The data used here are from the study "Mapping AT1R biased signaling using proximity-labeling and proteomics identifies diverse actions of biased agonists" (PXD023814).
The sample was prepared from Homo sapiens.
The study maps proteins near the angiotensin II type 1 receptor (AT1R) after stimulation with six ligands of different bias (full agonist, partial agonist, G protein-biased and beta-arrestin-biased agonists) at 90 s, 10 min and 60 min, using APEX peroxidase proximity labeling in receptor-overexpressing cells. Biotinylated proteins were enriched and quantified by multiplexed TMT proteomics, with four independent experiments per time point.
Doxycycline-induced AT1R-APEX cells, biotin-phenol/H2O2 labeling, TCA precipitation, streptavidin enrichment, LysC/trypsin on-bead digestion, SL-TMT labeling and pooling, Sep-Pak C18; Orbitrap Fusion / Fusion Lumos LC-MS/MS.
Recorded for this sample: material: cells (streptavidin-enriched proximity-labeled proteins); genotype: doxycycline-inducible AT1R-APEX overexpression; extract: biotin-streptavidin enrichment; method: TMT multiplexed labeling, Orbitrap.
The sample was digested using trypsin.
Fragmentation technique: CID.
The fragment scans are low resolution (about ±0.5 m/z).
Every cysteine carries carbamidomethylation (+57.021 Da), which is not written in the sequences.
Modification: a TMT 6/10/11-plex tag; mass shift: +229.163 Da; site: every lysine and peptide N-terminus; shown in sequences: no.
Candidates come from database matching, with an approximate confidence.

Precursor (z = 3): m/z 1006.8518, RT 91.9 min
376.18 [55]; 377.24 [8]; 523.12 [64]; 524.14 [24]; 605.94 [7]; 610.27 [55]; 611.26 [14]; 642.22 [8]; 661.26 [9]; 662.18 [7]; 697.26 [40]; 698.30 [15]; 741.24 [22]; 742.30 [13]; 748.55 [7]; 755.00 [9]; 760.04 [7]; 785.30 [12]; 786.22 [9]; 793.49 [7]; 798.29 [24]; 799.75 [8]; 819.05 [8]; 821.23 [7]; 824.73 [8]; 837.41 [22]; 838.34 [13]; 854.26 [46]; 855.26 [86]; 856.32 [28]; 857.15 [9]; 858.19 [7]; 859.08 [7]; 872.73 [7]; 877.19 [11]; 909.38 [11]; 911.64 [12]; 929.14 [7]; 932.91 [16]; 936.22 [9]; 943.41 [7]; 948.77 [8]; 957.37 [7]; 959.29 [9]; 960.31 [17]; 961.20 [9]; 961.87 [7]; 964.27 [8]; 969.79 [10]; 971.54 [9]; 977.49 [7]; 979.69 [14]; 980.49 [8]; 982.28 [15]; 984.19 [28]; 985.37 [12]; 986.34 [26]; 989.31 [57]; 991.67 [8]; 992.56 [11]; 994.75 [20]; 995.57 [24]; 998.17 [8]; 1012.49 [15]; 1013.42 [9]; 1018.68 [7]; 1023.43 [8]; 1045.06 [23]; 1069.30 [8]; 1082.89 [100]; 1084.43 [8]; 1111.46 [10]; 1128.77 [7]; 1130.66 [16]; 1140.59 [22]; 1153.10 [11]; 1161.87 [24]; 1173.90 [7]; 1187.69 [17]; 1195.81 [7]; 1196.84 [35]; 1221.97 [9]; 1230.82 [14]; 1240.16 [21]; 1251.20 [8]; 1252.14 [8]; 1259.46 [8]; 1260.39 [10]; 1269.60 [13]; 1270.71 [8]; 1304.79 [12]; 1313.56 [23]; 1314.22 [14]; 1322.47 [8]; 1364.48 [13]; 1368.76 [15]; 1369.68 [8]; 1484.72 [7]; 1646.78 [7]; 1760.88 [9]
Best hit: DPAEVLGTGAEVDYLEQFGTSSFK (99%)
Elemental formula: C130[13C]8H210N28[15N]2O45; Calculated mass: 3017.5275 Da; Mass error: +2.0 ppm; Share of listed intensity explained: 42%; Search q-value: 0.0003; Protein's organism: Homo sapiens; Precursor neutral mass: 3017.534 Da
Labelled peaks: 1082.89 y18^2 or b18^2, 855.26 y6, 523.12 y2, 610.27 y3, 376.18 y1, 854.26 b6, 697.26 y4, 856.32 y6 13C, 798.29 y5, 524.14 y2 13C, 1140.59 b10, 741.24 b5, 1012.49 b8, 698.30 y4 13C, 611.26 y3 13C, 1269.60 b11, 1013.42 b8 13C, 377.24 y1 13C, 1270.71 b11 13C, 642.22 b4, 1069.30 b9, 1259.46 y9, 1322.47 b23^2, 1646.78 b14